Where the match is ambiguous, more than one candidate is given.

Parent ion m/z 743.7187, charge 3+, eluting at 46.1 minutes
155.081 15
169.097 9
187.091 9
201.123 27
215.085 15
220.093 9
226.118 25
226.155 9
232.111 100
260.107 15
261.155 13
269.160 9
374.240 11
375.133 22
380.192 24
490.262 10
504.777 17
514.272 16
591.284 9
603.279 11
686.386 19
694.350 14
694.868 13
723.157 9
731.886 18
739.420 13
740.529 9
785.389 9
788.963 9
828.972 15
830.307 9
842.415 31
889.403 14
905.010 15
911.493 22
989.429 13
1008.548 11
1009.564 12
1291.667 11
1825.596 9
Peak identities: 155.08 = b(2), 380.19 = b(4), 490.26 = y(4), 504.78 = y(9) 2+, 591.28 = b(7), 686.39 = y(6), 785.39 = b(9), 842.42 = b(10), 911.49 = y(8), 1008.55 = y(9)
Proposed sequence: GPPQPGGPPGPPQGPPQPVQQSK - fairly confident, 90%
Modified residues: none | Error: +0.2 ppm | Matched intensity: 26% | Backbone bonds with an ion: 9 of 22 | Order not shown by the fragments: G1-P2, P3-Q4, P5-G7, P11-G14, P16-Q17, P18-V19, Q20-K23

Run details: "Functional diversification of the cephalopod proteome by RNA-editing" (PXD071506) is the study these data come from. Species listed for the study: Homo sapiens and Doryteuthis pealeii. Protease: trypsin. Measured on Orbitrap Exploris 480 (HCD).